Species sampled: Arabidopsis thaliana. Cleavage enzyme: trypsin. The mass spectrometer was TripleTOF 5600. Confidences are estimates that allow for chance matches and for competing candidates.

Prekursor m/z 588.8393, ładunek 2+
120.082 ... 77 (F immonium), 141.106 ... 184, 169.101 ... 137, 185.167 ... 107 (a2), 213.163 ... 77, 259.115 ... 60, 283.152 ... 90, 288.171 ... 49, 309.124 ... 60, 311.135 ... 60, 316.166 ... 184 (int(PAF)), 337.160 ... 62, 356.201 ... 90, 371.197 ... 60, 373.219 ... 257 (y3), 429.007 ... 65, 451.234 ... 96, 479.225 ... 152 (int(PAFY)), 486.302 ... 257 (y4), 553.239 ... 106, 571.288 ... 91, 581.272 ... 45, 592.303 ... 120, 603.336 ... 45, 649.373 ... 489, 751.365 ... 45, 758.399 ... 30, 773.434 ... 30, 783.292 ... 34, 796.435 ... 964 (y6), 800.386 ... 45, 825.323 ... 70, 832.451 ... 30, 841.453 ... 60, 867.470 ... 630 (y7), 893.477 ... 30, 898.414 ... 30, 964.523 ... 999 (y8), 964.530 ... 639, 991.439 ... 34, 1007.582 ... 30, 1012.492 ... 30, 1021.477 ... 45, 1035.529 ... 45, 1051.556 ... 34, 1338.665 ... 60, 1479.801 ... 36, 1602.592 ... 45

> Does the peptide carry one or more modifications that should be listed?
No.

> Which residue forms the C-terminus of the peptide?
It is arginine (R).

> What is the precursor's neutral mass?
Computed: 1175.664 Da. Method: (m/z − 1.00728) × 2.

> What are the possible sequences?
IVPAFYIPTR, secure, 99%

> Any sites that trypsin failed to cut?
Zero missed sites.

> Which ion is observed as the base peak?
m/z 964.523 represents y8, namely the last 8 residues (PAFYIPTR), charge 1+.

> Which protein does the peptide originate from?
Partial AB-hydrolase lipase domain-containing protein (At1g73920, A0A654ENQ6), residues 501 to 510 (other genes whose proteins hold it: 4).

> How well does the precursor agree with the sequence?
The error is -5.3 ppm relative to the theoretical m/z of 588.8424.